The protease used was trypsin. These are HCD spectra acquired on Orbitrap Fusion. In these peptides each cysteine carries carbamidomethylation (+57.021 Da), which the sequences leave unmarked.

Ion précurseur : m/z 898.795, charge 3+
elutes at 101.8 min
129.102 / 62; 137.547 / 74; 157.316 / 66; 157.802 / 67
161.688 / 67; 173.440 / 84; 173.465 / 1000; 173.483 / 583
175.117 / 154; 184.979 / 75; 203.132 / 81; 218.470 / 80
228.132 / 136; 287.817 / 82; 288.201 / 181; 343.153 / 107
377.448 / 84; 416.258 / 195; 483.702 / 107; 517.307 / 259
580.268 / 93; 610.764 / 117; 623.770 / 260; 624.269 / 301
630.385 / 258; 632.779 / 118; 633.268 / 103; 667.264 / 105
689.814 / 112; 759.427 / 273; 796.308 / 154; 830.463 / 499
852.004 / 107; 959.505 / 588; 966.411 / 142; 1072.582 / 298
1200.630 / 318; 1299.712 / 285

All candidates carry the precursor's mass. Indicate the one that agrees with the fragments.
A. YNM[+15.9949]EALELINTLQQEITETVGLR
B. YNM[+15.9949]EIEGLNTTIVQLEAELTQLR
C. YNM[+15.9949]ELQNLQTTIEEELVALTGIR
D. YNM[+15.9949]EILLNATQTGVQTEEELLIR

B

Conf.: secure, 99%
Assignments: y1 at 175.12, LN internal at 228.13, y2 at 288.20, y3 at 416.26, y4 at 517.31, y5 at 630.39, b5 at 667.26, y6 at 759.43, b6 at 796.31, y7 at 830.46, y8 at 959.51, b8 at 966.41, y9 at 1072.58, y11 at 1299.71